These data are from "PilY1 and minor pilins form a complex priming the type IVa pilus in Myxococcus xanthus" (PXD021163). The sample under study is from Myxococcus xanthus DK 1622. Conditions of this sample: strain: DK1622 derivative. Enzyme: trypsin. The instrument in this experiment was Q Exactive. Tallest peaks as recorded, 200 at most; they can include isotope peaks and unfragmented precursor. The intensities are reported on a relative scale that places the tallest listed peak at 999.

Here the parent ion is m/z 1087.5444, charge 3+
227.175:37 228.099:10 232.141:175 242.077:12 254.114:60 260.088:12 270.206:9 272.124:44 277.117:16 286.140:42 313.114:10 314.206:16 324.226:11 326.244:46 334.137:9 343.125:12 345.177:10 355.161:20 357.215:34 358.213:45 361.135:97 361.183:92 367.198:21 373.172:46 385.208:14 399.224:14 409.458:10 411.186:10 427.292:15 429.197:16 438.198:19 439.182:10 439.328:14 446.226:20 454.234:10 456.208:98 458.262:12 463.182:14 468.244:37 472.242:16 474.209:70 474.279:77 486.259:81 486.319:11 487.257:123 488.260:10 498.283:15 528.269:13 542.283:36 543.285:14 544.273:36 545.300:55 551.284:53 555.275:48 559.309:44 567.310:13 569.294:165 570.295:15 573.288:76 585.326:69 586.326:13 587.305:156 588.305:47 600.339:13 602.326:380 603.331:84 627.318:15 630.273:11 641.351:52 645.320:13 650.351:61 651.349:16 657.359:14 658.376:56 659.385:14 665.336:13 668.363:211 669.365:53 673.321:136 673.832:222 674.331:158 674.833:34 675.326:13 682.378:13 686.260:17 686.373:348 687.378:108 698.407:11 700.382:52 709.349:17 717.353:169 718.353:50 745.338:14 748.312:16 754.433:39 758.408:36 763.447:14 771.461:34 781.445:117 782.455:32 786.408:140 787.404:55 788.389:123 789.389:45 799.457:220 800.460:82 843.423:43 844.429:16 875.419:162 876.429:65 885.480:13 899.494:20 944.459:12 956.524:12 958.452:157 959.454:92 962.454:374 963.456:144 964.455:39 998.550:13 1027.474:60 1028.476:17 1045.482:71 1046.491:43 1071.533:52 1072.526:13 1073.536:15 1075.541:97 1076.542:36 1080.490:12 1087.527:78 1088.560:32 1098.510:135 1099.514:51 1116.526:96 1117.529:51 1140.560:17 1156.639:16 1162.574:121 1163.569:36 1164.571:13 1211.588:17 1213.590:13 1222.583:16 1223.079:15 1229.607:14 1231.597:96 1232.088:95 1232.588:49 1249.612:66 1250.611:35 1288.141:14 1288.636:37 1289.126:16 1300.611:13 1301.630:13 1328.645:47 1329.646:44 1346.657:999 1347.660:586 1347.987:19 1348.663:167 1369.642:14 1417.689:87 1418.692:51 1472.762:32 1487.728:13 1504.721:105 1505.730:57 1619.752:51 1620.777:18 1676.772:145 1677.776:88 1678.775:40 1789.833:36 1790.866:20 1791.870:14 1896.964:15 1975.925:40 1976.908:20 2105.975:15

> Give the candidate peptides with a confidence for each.
1) TSGDLLVIPLFEGELGDSAPSSLSSADGALEGR (0.99)

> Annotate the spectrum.
1346.657 = y14, 1347.660 = y14 isotope, 602.326 = y6, 962.454 = y10, 686.373 = b7, 673.832 = y14 2+, 799.457 = b8, 668.363 = b7-H2O, 232.141 = y2, 717.353 = y7, 1348.663 = y14 2nd isotope, 569.294 = b6-H2O, 875.419 = y9, 674.331 = y14 2+ isotope, 587.305 = b6, 1676.772 = y18, 963.456 = y10 isotope, 673.321 = int(PLFEGE), 487.257 = int(PLFE), 788.389 = y8, 1162.574 = y12, 781.445 = b8-H2O, 687.378 = b7 isotope, 1504.721 = y16, 456.208 = b5-H2O, 361.135 = b4, 1075.541 = y11, 1231.597 = y25 2+, 361.183 = y3, 1677.776 = y18 isotope, 1417.689 = y15, 603.331 = y6 isotope, 800.460 = b8 isotope, 1249.612 = y13, 876.429 = y9 isotope, 254.114 = int(PSS-H2O), 1505.730 = y16 isotope, 658.376 = a7, 545.300 = y5, 669.365 = b7-H2O isotope, 1418.692 = y15 isotope, 1619.752 = y17, 718.353 = y7 isotope, 1328.645 = y14-H2O, 588.305 = b6 isotope, 373.172 = int(SGDL), 326.244 = int(LLV), 789.389 = y8 isotope, 358.213 = int(PLF), 559.309 = a6, 1329.646 = y14-H2O isotope, 272.124 = int(PSS), 286.140 = int(GDL), 1975.925 = y21, 1678.775 = y18 2nd isotope, 964.455 = y10 2nd isotope, 1288.636 = y26 2+ isotope, 227.175 = int(LL), 1076.542 = y11 isotope, 1163.569 = y12 isotope, 1250.611 = y13 isotope, 674.833 = y14 2+ 2nd isotope, 771.461 = a8, 782.455 = b8-H2O isotope, 709.349 = y15 2+, 277.117 = int(FE), 472.242 = int(PSSLS), 1222.583 = y25-H2O 2+, 429.197 = int(EGEL), 1223.079 = y25-H2O 2+ isotope, 1896.964 = b19-H2O, 570.295 = b6-H2O isotope, 399.224 = int(GDLL), 463.182 = int(FEGE), 1288.141 = y26 2+, 385.208 = int(PSSL), 439.328 = int(LLVI), 1164.571 = y12 2nd isotope, 260.088 = int(SGD), 242.077 = int(SGD-H2O), 343.125 = b4-H2O, 324.226 = int(IPL), 228.099 = b3-H2O, 488.260 = int(PLFE) isotope, 334.137 = int(FEG)

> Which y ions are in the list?
y2, y3, y5, y6, y7, y8, y9, y10, y11, y12, y13, y14, y15, y16, y17, y18, y21, y25 and y26.